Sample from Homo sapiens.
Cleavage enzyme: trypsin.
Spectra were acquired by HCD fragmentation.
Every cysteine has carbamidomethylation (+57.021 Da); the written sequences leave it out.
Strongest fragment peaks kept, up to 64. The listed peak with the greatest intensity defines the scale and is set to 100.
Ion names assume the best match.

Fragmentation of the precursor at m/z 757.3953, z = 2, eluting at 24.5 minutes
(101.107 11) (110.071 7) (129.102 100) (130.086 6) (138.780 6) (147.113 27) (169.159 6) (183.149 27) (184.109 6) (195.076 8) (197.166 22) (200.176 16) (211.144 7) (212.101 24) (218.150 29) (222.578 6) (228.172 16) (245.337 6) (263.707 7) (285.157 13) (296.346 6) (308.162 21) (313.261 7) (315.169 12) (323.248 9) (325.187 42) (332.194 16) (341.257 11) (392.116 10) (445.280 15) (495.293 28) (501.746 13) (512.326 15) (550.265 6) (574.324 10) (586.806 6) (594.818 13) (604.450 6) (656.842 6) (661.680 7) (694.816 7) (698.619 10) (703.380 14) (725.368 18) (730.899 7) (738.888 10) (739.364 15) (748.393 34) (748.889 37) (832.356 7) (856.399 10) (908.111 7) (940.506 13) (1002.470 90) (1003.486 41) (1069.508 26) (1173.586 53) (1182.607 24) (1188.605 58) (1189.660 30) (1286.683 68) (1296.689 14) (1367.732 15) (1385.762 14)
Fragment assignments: 101.107 = a1; 129.102 = y1-18; 130.086 = y1-17; 147.113 = y1; 200.176 = a2; 211.144 = b2-17; 218.150 = y2; 228.172 = b2; 285.157 = int(LGN); 313.261 = a3; 315.169 = y3-17; 323.248 = b3-18; 332.194 = y3; 341.257 = b3; 445.280 = y4; 495.293 = b5-17; 501.746 = y9^2; 512.326 = b5; 574.324 = y5; 703.380 = y6; 748.393 = p-18^2; 748.889 = p-17^2; 1002.470 = y9; 1069.508 = b10; 1182.607 = b11
Best match: KVLGNPSN(deam)EELNAK, 99%
Molecular formula: C64H108N18O24 | Calculated monoisotopic mass: 1512.7784 Da | Mass error: -1.5 ppm | Protein's organism: Homo sapiens | Observed mass: 1512.776 Da | Residues the ladder does not order: K1-V2, G4-N5, P6-N8